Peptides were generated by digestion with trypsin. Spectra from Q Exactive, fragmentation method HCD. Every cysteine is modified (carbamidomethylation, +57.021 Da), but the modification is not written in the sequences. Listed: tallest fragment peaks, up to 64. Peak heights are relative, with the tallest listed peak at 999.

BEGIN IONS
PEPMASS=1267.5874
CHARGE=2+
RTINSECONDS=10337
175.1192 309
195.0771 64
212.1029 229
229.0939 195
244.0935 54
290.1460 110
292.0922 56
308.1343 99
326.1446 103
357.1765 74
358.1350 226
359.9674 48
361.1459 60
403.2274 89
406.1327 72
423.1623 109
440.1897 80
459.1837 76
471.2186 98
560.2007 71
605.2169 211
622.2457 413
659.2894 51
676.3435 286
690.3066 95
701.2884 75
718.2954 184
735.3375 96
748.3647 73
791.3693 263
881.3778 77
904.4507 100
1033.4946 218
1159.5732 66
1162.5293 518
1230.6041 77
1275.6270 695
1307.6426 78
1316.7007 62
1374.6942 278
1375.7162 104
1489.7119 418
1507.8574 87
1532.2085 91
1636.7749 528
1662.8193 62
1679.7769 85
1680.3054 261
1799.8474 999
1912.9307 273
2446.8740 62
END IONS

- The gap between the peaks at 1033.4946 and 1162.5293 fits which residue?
  Between the peaks lies a gap of 129.0347, matching glutamate (E), for which the residue mass is 129.0426.

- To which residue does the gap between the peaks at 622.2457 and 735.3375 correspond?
  The distance between the peaks is 113.0918, which fits the residue mass of leucine or isoleucine (L/I), 113.0841.

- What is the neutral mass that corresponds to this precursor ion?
  2533.160 Da, from (m/z − 1.00728) × 2.

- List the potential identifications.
  YTNNEIYFDVIEEIDCIIDR
Assignment confidence: 99%

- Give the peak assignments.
  y1 (175.1192); NN internal (229.0939); NE internal (244.0935); y2 (290.1460); NEI internal (357.1765); NNE internal (358.1350); b3-H2O (361.1459); y3 (403.2274); TNNE internal (459.1837); NNEI internal (471.2186); b5-NH3 (605.2169); b5 (622.2457); y5 (676.3435); b6-NH3 (718.2954); b6 (735.3375); y6 (791.3693); b7-NH3 (881.3778); y7 (904.4507); y8 (1033.4946); y9 (1162.5293); y10 (1275.6270); y11 (1374.6942); y12 (1489.7119); y13 (1636.7749); y14 (1799.8474); y15 (1912.9307)